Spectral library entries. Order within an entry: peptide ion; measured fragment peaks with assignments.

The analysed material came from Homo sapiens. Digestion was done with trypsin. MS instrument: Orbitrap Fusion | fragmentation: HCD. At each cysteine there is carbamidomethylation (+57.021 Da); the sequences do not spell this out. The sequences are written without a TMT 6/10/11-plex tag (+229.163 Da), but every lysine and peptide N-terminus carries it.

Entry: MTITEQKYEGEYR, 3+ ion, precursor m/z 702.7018
(120.080,485)
(136.075,2754) (imm(Y))
(158.092,880) (y1-NH3)
(173.149,734)
(175.118,3430) (y1)
(186.153,498)
(188.159,741)
(198.050,641)
(206.091,572)
(226.277,1543)
(230.170,9999) (whole tag)
(248.180,4108)
(255.072,774)
(301.242,525)
(321.154,778) (y2-NH3)
(329.236,757)
(331.215,526)
(333.213,927) (a1)
(338.181,4525) (y2)
(361.209,1449) (b1)
(369.115,437)
(376.274,2847)
(442.319,519)
(462.258,1514) (b2)
(524.244,1805) (y4)
(539.335,512)
(573.344,1551)
(575.338,1081) (b3)
(590.283,697)
(630.868,557)
(631.881,514)
(645.878,951) (b7 2+)
(665.394,918)
(670.376,835)
(674.394,1406)
(675.382,702)
(676.386,715) (b4)
(679.899,672)
(687.897,663)
(697.030,541) (p-NH3 3+)
(727.404,446) (b8 2+)
(766.381,432) (y10 2+)
(791.929,780) (b9 2+)
(805.427,773) (b5)
(806.445,485)
(816.349,795) (y6)
(820.444,594) (b10 2+)
(831.400,971)
(870.955,594)
(873.449,985) (y12 2+)
(884.961,1478) (b11 2+)
(888.430,642)
(933.489,491) (b6)
(938.961,599)
(962.501,623)
(966.472,596)
(974.479,653)
(974.988,3002)
(1589.759,524)
(1774.816,437)
(1791.863,905)
(1793.828,788)
(1796.859,471)
(1797.824,538)
Probability: 0.99